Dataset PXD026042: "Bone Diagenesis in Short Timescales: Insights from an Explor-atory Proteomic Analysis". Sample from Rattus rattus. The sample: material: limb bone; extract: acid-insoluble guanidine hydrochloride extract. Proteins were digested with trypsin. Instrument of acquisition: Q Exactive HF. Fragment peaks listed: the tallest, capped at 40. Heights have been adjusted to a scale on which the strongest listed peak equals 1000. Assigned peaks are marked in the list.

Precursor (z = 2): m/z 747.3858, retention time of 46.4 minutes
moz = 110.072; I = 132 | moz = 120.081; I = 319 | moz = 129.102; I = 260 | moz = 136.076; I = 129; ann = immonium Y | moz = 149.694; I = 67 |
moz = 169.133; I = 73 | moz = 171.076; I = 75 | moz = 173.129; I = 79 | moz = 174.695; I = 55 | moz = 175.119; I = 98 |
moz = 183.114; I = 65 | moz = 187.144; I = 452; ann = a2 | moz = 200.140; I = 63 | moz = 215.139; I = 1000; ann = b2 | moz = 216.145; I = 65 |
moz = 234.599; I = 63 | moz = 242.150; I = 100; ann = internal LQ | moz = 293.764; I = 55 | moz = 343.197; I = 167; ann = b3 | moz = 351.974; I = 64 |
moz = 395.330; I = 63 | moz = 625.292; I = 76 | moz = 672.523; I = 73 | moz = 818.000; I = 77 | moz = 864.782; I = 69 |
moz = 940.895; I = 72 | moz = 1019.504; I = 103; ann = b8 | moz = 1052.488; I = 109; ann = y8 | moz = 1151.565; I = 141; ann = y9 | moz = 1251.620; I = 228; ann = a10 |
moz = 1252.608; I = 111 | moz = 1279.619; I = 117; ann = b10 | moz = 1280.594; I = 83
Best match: TLQVEERYPYPV - 85%
PTMs: none
Formula: C69H104N16O21
Calculated mass: 1492.7562 Da
Precursor error: +0.6 ppm
Matched intensity: 54%
Residues whose order the peaks leave open: T1-L2, E5-Y8, P9-Y10, P11-V12